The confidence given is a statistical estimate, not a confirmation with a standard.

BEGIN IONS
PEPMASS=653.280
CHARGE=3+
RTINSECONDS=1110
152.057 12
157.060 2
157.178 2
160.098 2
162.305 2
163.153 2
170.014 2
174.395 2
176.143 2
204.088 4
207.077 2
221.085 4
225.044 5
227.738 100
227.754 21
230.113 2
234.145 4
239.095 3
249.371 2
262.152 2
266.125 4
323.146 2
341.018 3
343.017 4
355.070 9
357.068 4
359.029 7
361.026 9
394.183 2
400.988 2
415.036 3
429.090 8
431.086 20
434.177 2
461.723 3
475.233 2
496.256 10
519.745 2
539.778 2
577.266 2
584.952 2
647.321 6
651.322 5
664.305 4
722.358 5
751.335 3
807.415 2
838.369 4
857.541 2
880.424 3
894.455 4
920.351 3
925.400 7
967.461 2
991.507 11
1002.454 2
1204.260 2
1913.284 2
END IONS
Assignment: NSGNSSC[Carbamidomethyl]GGVISSSSSNNSR
Assignment confidence: 90%
Calculated mass: 1956.8192 Da | Bonds covered: 7 of 19 | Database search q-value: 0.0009 | Precursor neutral mass: 1956.818 Da | Order taken from the database: N1-V10, S16-N18, S19-R20
Ion assignments: 262.15 = y2, 519.75 = y10(2+), 577.27 = y5, 664.31 = y6, 751.34 = y7, 838.37 = y8, 920.35 = b10, 925.40 = y9

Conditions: Digestion protease: trypsin. MS/MS fragmentation: HCD.